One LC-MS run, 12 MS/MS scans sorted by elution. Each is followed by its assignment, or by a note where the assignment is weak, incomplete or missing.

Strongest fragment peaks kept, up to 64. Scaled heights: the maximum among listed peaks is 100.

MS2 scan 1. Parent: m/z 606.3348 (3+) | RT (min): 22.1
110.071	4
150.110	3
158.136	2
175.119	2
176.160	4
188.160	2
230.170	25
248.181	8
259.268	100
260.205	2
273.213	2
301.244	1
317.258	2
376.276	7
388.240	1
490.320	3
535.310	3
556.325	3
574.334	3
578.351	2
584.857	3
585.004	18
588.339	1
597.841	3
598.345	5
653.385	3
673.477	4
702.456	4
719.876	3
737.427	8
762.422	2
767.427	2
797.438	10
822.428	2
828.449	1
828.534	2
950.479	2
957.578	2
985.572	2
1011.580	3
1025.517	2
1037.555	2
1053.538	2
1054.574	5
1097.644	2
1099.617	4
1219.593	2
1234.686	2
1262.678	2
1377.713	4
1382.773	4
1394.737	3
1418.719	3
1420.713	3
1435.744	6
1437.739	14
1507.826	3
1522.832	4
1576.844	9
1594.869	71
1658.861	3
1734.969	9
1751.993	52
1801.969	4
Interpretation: [TMT6plex]-GM[Oxidation]K[TMT6plex]EENYNK[TMT6plex] with an M+1 precursor
Chance of being right: 0.90
Annotation: [(376.28, "y1+ +K[TMT6plex]"), (490.32, "y2+ +N"), (653.39, "y3+ +Y"), (767.43, "y4+ +N"), (1025.52, "y6+ +EE"), (1382.77, "y7+ +K[TMT6plex]"), (985.57, "b5-CH4SO+"), (1099.62, "b6-CH4SO+"), (1262.68, "b7-CH4SO+"), (230.17, "whole tag")]

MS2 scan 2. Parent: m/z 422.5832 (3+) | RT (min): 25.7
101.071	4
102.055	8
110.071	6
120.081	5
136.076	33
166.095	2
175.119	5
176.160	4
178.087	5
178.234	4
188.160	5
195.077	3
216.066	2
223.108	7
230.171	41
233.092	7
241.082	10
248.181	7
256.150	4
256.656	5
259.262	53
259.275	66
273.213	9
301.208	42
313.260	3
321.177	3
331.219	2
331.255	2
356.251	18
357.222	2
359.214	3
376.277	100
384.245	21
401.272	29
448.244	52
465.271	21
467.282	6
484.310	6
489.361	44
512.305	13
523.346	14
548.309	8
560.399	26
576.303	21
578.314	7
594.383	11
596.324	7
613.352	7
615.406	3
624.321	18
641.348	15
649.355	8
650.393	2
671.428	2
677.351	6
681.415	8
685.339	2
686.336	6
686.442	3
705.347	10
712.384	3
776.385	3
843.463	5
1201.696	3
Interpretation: [TMT6plex]-AM[Oxidation]QEAIK[TMT6plex] with an M+1 precursor
Chance of being right: 0.99
Annotation: [(376.28, "y1+ +K[TMT6plex]"), (489.36, "y2+ +I"), (560.40, "y3+ +A"), (301.21, "b1+ +[TMT6plex]-A"), (448.24, "b2+ +M[Oxidation]"), (576.30, "b3+ +Q"), (705.35, "b4+ +E"), (776.39, "b5+ +A"), (671.43, "y4-H2O+"), (384.25, "b2-CH4SO+"), (512.31, "b3-CH4SO+"), (641.35, "b4-CH4SO+"), (712.38, "b5-CH4SO+"), (273.21, "a1+"), (548.31, "a3+"), (677.35, "a4+"), (101.07, "Imm-Q"), (102.06, "Imm-E"), (230.17, "whole tag")]

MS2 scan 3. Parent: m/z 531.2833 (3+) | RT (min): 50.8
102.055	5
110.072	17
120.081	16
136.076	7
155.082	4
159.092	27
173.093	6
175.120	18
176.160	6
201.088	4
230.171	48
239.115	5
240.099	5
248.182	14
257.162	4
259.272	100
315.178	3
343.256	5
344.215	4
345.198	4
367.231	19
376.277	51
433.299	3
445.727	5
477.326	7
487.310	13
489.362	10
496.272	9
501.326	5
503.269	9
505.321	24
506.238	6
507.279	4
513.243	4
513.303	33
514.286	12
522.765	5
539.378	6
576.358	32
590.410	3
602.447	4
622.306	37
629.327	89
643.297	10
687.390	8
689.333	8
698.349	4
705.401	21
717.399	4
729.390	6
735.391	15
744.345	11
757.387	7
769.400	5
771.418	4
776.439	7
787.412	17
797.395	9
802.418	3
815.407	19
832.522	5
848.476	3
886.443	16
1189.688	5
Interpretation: [TMT6plex]-HFDWAEAEK[TMT6plex] with an M+1 precursor
Chance of being right: 0.99
Annotation: [(376.28, "y1+ +K[TMT6plex]"), (505.32, "y2+ +E"), (576.36, "y3+ +A"), (705.40, "y4+ +E"), (776.44, "y5+ +A"), (367.23, "b1+ +[TMT6plex]-H"), (629.33, "b3+ +FD"), (815.41, "b4+ +W"), (886.44, "b5+ +A"), (487.31, "y2-H2O+"), (687.39, "y4-H2O+"), (797.40, "b4-H2O+"), (787.41, "a4+"), (173.09, "AE-CO internal"), (201.09, "AE internal"), (102.06, "Imm-E"), (110.07, "Imm-H"), (120.08, "Imm-F"), (159.09, "Imm-W"), (230.17, "whole tag")]

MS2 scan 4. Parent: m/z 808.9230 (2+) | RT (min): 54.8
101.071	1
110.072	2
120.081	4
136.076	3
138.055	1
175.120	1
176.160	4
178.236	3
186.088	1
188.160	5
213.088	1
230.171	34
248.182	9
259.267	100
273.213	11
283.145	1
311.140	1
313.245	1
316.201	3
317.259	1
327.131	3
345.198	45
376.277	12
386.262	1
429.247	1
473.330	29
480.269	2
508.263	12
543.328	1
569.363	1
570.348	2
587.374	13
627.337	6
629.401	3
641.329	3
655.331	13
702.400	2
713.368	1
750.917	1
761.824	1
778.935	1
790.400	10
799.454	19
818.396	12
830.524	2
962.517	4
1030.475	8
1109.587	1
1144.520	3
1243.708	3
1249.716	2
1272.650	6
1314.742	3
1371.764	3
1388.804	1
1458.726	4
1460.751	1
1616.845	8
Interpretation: [TMT6plex]-N[Deamidated]YFYPDNPK[TMT6plex]
Chance of being right: 0.99
Annotation: [(376.28, "y1+ +K[TMT6plex]"), (473.33, "y2+ +P"), (587.37, "y3+ +N"), (702.40, "y4+ +D"), (799.45, "y5+ +P"), (962.52, "y6+ +Y"), (1109.59, "y7+ +F"), (1272.65, "y8+ +Y"), (345.20, "b1+ +[TMT6plex]-N[Deamidated]"), (508.26, "b2+ +Y"), (655.33, "b3+ +F"), (818.40, "b4+ +Y"), (1030.48, "b6+ +PD"), (1144.52, "b7+ +N"), (569.36, "y3-H2O+"), (570.35, "y3-NH3+"), (480.27, "a2+"), (627.34, "a3+"), (790.40, "a4+"), (1616.85, "prec+"), (213.09, "PD internal"), (283.15, "YF-CO internal"), (311.14, "YF internal"), (327.13, "PDN internal"), (120.08, "Imm-F"), (136.08, "Imm-Y"), (230.17, "whole tag")]

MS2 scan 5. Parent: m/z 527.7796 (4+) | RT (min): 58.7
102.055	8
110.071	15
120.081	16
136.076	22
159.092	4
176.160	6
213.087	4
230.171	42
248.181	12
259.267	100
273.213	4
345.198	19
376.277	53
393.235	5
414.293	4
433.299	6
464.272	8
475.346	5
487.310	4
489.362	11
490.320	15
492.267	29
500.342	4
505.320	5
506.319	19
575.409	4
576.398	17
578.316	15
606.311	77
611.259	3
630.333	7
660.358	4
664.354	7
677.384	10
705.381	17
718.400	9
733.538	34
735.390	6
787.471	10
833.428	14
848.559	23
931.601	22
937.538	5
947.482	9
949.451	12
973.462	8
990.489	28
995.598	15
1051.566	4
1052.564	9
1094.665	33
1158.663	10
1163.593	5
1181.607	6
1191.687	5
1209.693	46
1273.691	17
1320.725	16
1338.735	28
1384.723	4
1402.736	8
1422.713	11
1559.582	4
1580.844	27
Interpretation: [TMT6plex]-DFNVEDYM[Oxidation]DK[TMT6plex]K[TMT6plex] with an M+1 precursor
Chance of being right: 0.99
Annotation: [(376.28, "y1+ +K[TMT6plex]"), (733.54, "y2+ +K[TMT6plex]"), (848.56, "y3+ +D"), (995.60, "y4+ +M[Oxidation]"), (1158.66, "y5+ +Y"), (1273.69, "y6+ +D"), (1402.74, "y7+ +E"), (345.20, "b1+ +[TMT6plex]-D"), (492.27, "b2+ +F"), (606.31, "b3+ +N"), (705.38, "b4+ +V"), (949.45, "b6+ +ED"), (931.60, "y4-CH4SO+"), (1094.67, "y5-CH4SO+"), (1209.69, "y6-CH4SO+"), (1338.74, "y7-CH4SO+"), (1384.72, "y7-H2O+"), (464.27, "a2+"), (578.32, "a3+"), (677.38, "a4+"), (102.06, "Imm-E"), (120.08, "Imm-F"), (136.08, "Imm-Y"), (230.17, "whole tag")]

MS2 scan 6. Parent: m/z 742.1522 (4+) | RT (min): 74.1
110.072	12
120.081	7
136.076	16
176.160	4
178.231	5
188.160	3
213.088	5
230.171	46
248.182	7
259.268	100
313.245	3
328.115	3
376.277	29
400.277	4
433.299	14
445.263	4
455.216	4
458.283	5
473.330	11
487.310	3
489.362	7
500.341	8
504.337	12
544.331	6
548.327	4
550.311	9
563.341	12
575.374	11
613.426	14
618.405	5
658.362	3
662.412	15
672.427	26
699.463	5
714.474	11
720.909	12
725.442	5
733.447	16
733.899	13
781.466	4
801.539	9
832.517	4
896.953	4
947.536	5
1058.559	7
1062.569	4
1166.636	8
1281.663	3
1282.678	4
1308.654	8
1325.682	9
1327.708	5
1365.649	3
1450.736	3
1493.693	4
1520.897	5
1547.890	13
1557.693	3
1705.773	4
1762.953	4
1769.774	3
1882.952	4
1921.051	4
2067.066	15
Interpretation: [TMT6plex]-GIYVAVN[Deamidated]DQK[TMT6plex]PFEENEPAQK[TMT6plex] with an M+1 precursor
Chance of being right: 0.75
Could also be: [TMT6plex]-GIYVAVN[Deamidated]DQK[TMT6plex]PFEEN[Deamidated]EPAQK[TMT6plex], 0.15
The 1 Da shift has two readings: isotope or deamidation.
Annotation (best match): [(376.28, "y1+ +K[TMT6plex]"), (504.34, "y2+ +Q"), (575.37, "y3+ +A"), (672.43, "y4+ +P"), (400.28, "b2+ +[TMT6plex]-GI"), (563.34, "b3+ +Y"), (662.41, "b4+ +V"), (733.45, "b5+ +A"), (832.52, "b6+ +V"), (947.54, "b7+ +N[Deamidated]"), (1062.57, "b8+ +D"), (1547.89, "b10+ +QK[TMT6plex]"), (1921.05, "b13+ +PFE"), (487.31, "y2-NH3+"), (120.08, "Imm-F"), (136.08, "Imm-Y"), (230.17, "whole tag")]

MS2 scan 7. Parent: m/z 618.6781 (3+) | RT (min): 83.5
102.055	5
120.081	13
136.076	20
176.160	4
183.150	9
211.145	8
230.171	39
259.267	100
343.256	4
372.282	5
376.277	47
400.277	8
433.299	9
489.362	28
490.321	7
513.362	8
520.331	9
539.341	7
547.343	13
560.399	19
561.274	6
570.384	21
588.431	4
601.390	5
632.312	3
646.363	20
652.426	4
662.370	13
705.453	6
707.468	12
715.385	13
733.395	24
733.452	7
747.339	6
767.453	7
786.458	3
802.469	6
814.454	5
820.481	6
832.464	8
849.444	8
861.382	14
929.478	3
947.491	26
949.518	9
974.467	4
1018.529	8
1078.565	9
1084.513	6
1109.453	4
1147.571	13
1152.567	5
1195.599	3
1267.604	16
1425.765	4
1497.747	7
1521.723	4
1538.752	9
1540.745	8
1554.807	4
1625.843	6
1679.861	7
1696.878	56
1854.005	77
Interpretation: [TMT6plex]-ISTDSVN[Deamidated]AEFALK[TMT6plex]
Chance of being right: 0.99
Annotation: [(376.28, "y1+ +K[TMT6plex]"), (489.36, "y2+ +L"), (560.40, "y3+ +A"), (707.47, "y4+ +F"), (343.26, "b1+ +[TMT6plex]-I"), (646.36, "b4+ +STD"), (733.40, "b5+ +S"), (832.46, "b6+ +V"), (947.49, "b7+ +N[Deamidated]"), (1018.53, "b8+ +A"), (1147.57, "b9+ +E"), (715.39, "b5-H2O+"), (814.45, "b6-H2O+"), (929.48, "b7-H2O+"), (102.06, "Imm-E"), (120.08, "Imm-F"), (230.17, "whole tag")]

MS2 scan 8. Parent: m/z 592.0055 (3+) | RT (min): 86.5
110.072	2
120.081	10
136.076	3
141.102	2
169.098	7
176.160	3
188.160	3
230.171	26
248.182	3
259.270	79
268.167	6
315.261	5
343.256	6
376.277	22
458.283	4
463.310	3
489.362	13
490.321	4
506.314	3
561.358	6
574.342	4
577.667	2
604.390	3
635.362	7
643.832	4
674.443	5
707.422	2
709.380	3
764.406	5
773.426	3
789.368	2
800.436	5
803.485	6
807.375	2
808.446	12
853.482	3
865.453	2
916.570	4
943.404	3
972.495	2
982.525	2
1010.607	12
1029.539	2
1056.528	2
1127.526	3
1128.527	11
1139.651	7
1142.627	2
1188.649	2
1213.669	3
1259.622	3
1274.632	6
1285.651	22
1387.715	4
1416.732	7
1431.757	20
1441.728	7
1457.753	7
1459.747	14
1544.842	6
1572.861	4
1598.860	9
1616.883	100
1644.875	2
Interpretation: [TMT6plex]-IYEETVALDIK[TMT6plex] + a sodium ion in place of a proton (+21.982 Da) (site open)
Chance of being right: 0.90
Annotation: [(376.28, "y1+ +K[TMT6plex]"), (489.36, "y2+ +I"), (1010.61, "y7+"), (1139.65, "y8+ +E"), (1431.76, "y10+ +YE"), (343.26, "b1+ +[TMT6plex]-I"), (506.31, "b2+ +Y"), (635.36, "b3+ +E"), (764.41, "b4+ +E"), (865.45, "b5+ +T"), (1285.65, "b9+"), (315.26, "a1+"), (136.08, "Imm-Y"), (230.17, "whole tag")]

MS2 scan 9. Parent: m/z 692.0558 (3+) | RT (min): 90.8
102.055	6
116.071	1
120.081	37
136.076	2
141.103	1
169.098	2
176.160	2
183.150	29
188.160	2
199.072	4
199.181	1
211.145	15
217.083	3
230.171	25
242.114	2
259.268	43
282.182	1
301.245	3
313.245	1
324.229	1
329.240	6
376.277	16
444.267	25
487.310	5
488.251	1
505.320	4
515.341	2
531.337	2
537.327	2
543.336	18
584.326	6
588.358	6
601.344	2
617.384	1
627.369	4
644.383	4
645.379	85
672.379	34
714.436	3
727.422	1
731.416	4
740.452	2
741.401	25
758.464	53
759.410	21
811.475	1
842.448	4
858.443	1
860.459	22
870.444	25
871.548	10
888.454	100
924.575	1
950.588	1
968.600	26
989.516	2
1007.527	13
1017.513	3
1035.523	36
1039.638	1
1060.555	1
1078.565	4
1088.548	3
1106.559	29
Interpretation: [TMT6plex]-VDVESEFAPIIGT[Dehydrated]EK[TMT6plex]
Chance of being right: 0.80
Could also be: [TMT6plex]-VDVESEFAPIIGTE[Dehydrated]K[TMT6plex], 0.10
Same sequence; the site is what is uncertain.
Annotation (best match): [(376.28, "y1+ +K[TMT6plex]"), (505.32, "y2+ +E"), (588.36, "y3+ +T[Dehydrated]"), (645.38, "y4+ +G"), (758.46, "y5+ +I"), (871.55, "y6+ +I"), (968.60, "y7+ +P"), (1039.64, "y8+ +A"), (329.24, "b1+ +[TMT6plex]-V"), (444.27, "b2+ +D"), (543.34, "b3+ +V"), (672.38, "b4+ +E"), (759.41, "b5+ +S"), (888.45, "b6+ +E"), (1035.52, "b7+ +F"), (1106.56, "b8+ +A"), (487.31, "y2-H2O+"), (627.37, "y4-H2O+"), (740.45, "y5-H2O+"), (950.59, "y7-H2O+"), (741.40, "b5-H2O+"), (870.44, "b6-H2O+"), (1017.51, "b7-H2O+"), (1088.55, "b8-H2O+"), (301.25, "a1+"), (515.34, "a3+"), (644.38, "a4+"), (731.42, "a5+"), (860.46, "a6+"), (1007.53, "a7+"), (1078.57, "a8+"), (141.10, "AP-CO internal"), (169.10, "AP internal"), (183.15, "PI-CO internal"), (199.07, "ES-H2O internal"), (211.15, "PI internal"), (217.08, "ES internal"), (282.18, "API internal"), (324.23, "PII internal"), (102.06, "Imm-E"), (120.08, "Imm-F"), (230.17, "whole tag")]

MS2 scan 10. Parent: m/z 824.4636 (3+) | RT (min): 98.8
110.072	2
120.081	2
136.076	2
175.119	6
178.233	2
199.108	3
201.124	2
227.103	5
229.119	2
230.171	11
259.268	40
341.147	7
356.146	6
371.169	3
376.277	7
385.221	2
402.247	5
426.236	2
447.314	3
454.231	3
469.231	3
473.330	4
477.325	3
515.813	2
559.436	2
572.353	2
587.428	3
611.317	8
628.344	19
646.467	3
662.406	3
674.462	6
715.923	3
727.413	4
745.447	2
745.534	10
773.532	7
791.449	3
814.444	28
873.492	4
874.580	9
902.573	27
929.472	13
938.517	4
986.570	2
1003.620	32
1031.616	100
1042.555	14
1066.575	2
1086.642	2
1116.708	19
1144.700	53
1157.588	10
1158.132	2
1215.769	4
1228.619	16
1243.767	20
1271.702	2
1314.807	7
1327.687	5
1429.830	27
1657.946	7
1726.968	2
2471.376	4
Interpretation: [TMT6plex]-K[TMT6plex]SVEELVADLDSVPENIR
Chance of being right: 0.99
Annotation: [(175.12, "y1+ +R"), (402.25, "y3+ +NI"), (628.34, "y5+ +PE"), (727.41, "y6+ +V"), (814.44, "y7+ +S"), (929.47, "y8+ +D"), (1042.56, "y9+ +L"), (1157.59, "y10+ +D"), (1228.62, "y11+ +A"), (1327.69, "y12+ +V"), (587.43, "b1+ +[TMT6plex]-K[TMT6plex]"), (674.46, "b2+ +S"), (773.53, "b3+ +V"), (902.57, "b4+ +E"), (1031.62, "b5+ +E"), (1144.70, "b6+ +L"), (1243.77, "b7+ +V"), (1314.81, "b8+ +A"), (1429.83, "b9+ +D"), (1657.95, "b11+ +LD"), (385.22, "y3-NH3+"), (611.32, "y5-NH3+"), (1726.97, "b12-H2O+"), (559.44, "a1+"), (646.47, "a2+"), (745.53, "a3+"), (874.58, "a4+"), (1003.62, "a5+"), (1116.71, "a6+"), (1215.77, "a7+"), (2471.38, "prec+"), (199.11, "PE-CO internal"), (201.12, "VE-CO internal"), (227.10, "PE internal"), (229.12, "VE internal"), (341.15, "PEN internal"), (454.23, "PENI internal"), (230.17, "whole tag")]

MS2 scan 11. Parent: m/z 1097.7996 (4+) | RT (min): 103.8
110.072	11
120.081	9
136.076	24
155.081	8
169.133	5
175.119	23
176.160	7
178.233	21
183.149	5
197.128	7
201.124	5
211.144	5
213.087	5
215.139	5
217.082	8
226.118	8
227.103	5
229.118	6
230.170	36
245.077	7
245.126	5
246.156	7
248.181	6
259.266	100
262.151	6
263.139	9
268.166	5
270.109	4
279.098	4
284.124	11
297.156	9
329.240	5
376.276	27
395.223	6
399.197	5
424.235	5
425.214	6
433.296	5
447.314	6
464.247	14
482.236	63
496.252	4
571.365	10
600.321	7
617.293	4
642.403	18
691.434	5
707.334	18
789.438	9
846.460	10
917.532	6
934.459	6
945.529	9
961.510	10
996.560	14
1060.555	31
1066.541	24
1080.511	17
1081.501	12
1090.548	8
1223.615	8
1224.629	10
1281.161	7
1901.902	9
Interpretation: [TMT6plex]-VLEAM[Oxidation]GVDYIDESEVLTPADEEFHLNK[TMT6plex]NEYTVPF
Chance of being right: 0.90
Annotation: [(263.14, "y2+ +PF"), (329.24, "b1+ +[TMT6plex]-V"), (571.37, "b3+ +LE"), (642.40, "b4+ +A"), (789.44, "b5+ +M[Oxidation]"), (846.46, "b6+ +G"), (945.53, "b7+ +V"), (1060.56, "b8+ +D"), (1223.62, "b9+ +Y"), (996.56, "b8-CH4SO+"), (917.53, "a7+"), (110.07, "Imm-H"), (120.08, "Imm-F"), (136.08, "Imm-Y"), (230.17, "whole tag"), (1224.63, "b9+ isotope")]

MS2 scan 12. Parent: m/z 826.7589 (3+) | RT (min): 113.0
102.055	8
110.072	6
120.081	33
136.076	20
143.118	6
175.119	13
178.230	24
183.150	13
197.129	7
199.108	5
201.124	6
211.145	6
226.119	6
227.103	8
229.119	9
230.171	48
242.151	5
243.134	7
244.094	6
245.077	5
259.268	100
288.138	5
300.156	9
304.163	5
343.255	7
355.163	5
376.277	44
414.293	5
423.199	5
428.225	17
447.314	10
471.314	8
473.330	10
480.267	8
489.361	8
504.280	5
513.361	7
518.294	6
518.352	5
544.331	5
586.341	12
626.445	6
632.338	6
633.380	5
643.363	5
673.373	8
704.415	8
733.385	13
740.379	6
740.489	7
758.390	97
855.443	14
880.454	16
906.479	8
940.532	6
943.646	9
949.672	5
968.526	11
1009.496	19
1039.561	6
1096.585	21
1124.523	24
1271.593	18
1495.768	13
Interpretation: [TMT6plex]-IQN[Deamidated]GDPIAGLFDEFTQVVQ[Deamidated]R
Chance of being right: 0.90
Annotation: [(175.12, "y1+ +R"), (304.16, "y2+ +Q[Deamidated]"), (343.26, "b1+ +[TMT6plex]-I"), (471.31, "b2+ +Q"), (586.34, "b3+ +N[Deamidated]"), (643.36, "b4+ +G"), (758.39, "b5+ +D"), (855.44, "b6+ +P"), (968.53, "b7+ +I"), (1039.56, "b8+ +A"), (1096.59, "b9+ +G"), (740.38, "b5-H2O+"), (940.53, "a7+"), (242.15, "IAG internal"), (102.06, "Imm-E"), (120.08, "Imm-F"), (230.17, "whole tag")]

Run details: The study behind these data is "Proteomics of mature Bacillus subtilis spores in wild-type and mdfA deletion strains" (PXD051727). Sample origin: Bacillus subtilis PY79. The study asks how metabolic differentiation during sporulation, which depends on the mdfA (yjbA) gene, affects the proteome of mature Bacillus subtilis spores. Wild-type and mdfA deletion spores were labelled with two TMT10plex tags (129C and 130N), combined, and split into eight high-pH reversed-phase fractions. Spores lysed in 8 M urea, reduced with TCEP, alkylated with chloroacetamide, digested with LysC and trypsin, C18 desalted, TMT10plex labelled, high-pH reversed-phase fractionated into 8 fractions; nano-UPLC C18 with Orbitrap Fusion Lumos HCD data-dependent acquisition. Digestion enzyme: trypsin.